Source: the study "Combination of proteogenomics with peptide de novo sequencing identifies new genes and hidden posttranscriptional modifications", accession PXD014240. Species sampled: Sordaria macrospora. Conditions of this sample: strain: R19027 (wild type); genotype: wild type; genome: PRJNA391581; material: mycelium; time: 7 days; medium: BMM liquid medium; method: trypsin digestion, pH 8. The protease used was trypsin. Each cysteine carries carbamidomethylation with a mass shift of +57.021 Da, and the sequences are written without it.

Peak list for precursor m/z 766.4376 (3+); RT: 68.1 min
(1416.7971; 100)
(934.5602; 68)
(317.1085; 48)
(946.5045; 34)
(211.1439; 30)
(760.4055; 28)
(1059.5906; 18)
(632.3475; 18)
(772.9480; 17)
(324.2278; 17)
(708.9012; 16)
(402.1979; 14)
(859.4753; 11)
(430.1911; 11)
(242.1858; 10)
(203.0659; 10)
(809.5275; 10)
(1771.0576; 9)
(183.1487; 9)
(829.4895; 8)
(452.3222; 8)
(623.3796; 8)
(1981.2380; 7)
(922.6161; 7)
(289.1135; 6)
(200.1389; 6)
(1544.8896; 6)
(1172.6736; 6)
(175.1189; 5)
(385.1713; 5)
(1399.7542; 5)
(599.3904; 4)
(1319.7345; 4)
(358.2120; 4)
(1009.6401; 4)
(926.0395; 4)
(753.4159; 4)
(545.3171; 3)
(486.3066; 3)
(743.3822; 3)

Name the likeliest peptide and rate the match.
SDNLPLIKPFLLSVQSQNKR
Confidence in the match: 0.99

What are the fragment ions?
mz,ion
175.1189,y1
183.1487,int(LP-CO)
203.0659,b2
211.1439,int(LP)
242.1858,int(IK)
289.1135,a3
317.1085,b3
324.2278,int(LPL)
358.2120,int(PFL)
402.1979,a4
430.1911,b4
452.3222,int(PLIK)
486.3066,int(IKPF)
545.3171,y4
632.3475,y5
708.9012,y12(2+)
743.3822,y6-NH3
753.4159,b7
760.4055,y6
772.9480,y13(2+)
829.4895,y14(2+)
859.4753,y7
926.0395,y16-NH3(2+)
934.5602,y16(2+)
946.5045,y8
1059.5906,y9
1172.6736,y10
1319.7345,y11
1416.7971,y12
1544.8896,y13
1771.0576,y15

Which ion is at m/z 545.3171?
Peak at m/z 545.3171, assigned y4: the last 4 residues (QNKR), charge 1+.

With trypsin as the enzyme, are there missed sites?
Cleavage was missed after K19, for a total of 1.